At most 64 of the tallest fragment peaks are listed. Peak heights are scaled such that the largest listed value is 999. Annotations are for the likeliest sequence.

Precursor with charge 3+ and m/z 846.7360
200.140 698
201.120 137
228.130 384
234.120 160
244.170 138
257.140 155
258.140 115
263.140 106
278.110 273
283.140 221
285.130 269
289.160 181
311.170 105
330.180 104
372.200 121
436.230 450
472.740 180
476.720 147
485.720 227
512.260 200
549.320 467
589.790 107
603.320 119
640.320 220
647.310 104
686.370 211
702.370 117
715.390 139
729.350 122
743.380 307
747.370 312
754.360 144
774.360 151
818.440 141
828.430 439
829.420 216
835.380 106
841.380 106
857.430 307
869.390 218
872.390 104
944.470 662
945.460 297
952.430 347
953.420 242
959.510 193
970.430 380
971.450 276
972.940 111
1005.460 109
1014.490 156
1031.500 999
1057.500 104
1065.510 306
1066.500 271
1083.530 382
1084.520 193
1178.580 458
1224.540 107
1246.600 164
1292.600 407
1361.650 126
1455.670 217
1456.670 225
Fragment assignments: 289.160 is y(2) +NR, 436.230 is y(3) +F, 549.320 is y(4) +L, 686.370 is y(5) +H, 743.380 is y(6) +G, 372.200 is y(6)++, 857.430 is y(7) +N, 944.470 is y(8) +S, 472.740 is y(8)++, 1031.500 is y(9) +S, 1178.580 is y(10) +F, 589.790 is y(10)++, 1292.600 is y(11) +N, 1455.670 is y(12) +Y, 228.130 is b(2) +NI, 512.260 is b(4) +FH, 640.320 is b(5) +Q, 754.360 is b(6) +N, 869.390 is b(7) +D, 970.430 is b(8) +T, 485.720 is b(8)++, 1083.530 is b(9) +I, 1246.600 is b(10) +Y, 841.380 is b(14)++, 1014.490 is y(9)-NH3, 1005.460 is y(17)-NH3++, 952.430 is b(8)-H2O, 953.420 is b(8)-NH3, 476.720 is b(8)-H2O++, 1065.510 is b(9)-H2O, 1066.500 is b(9)-NH3, 200.140 is a(2), 1456.670 is y(12) isotope
Putative IDs:
- NIFHQNDTIYNFSSNGHLFNR: near certain, 99%
Modifications: none
Elemental formula: C113H160N34O34
Theoretical neutral mass: 2537.1836 Da
Mass error: +1.0 ppm
Taxon: Rattus norvegicus
Measured neutral mass: 2537.186 Da

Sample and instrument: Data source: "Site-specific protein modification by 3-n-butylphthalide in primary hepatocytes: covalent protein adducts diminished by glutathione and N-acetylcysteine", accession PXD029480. The biological source of the sample is Rattus norvegicus. Digest: trypsin. Instrument of acquisition: Q Exactive HF-X.